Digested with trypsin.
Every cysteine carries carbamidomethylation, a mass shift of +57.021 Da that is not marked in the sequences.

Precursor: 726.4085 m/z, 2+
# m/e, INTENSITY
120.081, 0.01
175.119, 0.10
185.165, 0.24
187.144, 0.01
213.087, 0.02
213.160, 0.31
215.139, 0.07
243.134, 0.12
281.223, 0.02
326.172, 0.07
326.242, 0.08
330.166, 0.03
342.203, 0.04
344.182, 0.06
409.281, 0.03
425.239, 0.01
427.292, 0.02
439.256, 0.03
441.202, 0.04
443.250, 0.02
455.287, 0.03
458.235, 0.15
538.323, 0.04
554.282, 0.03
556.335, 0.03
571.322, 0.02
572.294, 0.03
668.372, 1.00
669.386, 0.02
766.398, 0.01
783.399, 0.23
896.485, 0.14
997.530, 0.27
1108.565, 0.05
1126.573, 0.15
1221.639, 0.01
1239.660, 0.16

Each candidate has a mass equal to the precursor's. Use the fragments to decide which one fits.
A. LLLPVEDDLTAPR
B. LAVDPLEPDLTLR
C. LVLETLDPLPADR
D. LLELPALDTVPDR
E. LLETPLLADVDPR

C = LVLETLDPLPADR. Totals of matched b and y ions: 1 for A, 1 for B, 13 for C, 1 for D and 1 for E.

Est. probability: 99%
Annotation: 175.119 [y1], 458.235 [y4], 571.322 [y5], 668.372 [y6], 783.399 [y7], 896.485 [y8], 997.530 [y9], 1126.573 [y10], 1239.660 [y11], 213.160 [b2], 326.242 [b3], 455.287 [b4], 556.335 [b5], 1108.565 [y10-18], 1221.639 [y11-18], 538.323 [b5-18], 185.165 [a2], 427.292 [a4], 187.144 [TL-28 internal], 213.087 [DP internal], 215.139 [TL internal], 243.134 [LE internal], 326.172 [LDP internal], 330.166 [TLD internal], 342.203 [VLE internal], 344.182 [LET internal], 439.256 [LDPL internal], 443.250 [VLET internal]